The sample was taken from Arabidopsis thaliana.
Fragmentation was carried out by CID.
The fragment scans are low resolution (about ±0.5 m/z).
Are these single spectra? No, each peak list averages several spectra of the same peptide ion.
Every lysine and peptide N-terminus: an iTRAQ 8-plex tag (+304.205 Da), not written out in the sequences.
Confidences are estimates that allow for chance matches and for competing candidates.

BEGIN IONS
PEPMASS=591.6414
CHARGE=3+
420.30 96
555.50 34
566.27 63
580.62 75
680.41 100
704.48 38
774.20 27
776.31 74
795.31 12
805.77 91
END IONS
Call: DMEFTEQHK (good)
Modifications: only the fixed ones
Formula: C63[13C]14H121N19[15N]2O24S
Calculated monoisotopic mass: 1771.9024 Da
Explained intensity: 32%
Bond coverage: 2 of 8
Organism: Arabidopsis thaliana
Annotation: b1 420.30; b3 680.41